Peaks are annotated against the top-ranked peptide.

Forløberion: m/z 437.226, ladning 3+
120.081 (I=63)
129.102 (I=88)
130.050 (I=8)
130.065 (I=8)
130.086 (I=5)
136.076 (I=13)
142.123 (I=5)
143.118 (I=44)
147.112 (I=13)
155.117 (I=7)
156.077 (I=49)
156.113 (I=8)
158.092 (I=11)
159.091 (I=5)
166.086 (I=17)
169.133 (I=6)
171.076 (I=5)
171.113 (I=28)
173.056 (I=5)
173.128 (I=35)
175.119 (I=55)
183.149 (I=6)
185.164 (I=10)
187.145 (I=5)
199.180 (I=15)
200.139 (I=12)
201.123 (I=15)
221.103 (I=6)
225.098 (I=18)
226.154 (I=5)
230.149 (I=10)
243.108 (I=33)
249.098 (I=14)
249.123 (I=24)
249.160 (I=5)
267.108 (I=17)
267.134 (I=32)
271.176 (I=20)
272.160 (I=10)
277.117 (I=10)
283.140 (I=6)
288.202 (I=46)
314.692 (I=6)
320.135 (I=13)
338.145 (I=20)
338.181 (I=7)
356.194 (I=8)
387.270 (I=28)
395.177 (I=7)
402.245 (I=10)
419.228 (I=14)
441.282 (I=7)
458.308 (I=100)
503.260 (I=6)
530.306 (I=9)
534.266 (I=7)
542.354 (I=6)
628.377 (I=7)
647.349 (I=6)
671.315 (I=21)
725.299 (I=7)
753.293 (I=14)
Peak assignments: [(175.12, "y1 +R"), (288.20, "y2 +L"), (387.27, "y3 +V"), (458.31, "y4 +A"), (267.11, "b2 +EH"), (338.15, "b3 +A"), (753.29, "b7"), (158.09, "y1-NH3"), (271.18, "y2-NH3"), (441.28, "y4-NH3"), (249.10, "b2-H2O"), (320.14, "b3-H2O"), (725.30, "a7"), (159.09, "imm W")]
Proposed peptide: EHAWGDGVAVLR
Confidence in the match: firm, 99%
Modifications: none
Elemental formula: C58H88N18O17
Calculated monoisotopic mass: 1308.6575 Da
Backbone bonds with an ion: 7 of 11
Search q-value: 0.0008
Peptide ends: one end was not made by the enzyme

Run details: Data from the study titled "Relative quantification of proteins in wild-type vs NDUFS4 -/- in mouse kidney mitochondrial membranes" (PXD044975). Organism: Mus musculus. Experimental condition: material: kidney mitochondrial membranes; genotype: Ndufs4 knockout (-/-); health: Leigh syndrome model; time: age 4-5 weeks. The peptides come from proteins digested with trypsin. Instrument: Q Exactive HF, HCD.